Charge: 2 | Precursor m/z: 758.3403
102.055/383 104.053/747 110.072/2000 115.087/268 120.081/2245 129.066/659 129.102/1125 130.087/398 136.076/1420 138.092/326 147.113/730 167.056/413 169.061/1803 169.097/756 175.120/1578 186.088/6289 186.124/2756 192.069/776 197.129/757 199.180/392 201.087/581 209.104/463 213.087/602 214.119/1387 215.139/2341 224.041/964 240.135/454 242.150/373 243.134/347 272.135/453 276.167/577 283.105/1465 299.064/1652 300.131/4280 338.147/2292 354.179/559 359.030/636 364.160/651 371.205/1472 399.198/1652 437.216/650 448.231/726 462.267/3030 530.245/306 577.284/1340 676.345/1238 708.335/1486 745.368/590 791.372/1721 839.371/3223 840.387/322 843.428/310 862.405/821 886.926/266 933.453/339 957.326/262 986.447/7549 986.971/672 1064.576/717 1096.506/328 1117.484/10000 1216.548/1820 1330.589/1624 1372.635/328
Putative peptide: GQNVMFMMDSVTR [0.99]
Mods: none
Theoretical neutral mass: 1514.6680 Da
Error: -1.3 ppm
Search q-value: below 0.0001
Organism: Bacillus subtilis
Observed mass: 1514.666 Da
Residues whose order the peaks leave open: G1-Q2, S10-V11
Assigned peaks: y9 1117.484, y8 986.447, b2 186.088, b3 300.131, y7 839.371, y4 462.267, int NV-CO 186.124, Imm-F 120.081, y10 1216.548, b2-NH3 169.061, b4 399.198, y11 1330.589, y1 175.120, y6 708.335, a4 371.205, b3-NH3 283.105, int NV 214.119, y5 577.284, Imm-M 104.053, y2 276.167, a3 272.135, b5 530.245

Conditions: Sampled organism(s): Bacillus subtilis subsp. subtilis str. 168. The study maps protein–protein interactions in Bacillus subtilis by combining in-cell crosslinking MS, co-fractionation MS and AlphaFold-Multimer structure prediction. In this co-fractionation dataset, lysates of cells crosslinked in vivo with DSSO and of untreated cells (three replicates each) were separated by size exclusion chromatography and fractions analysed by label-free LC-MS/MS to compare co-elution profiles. The sample: strain: 168. Enzyme: trypsin. Recorded on Q Exactive.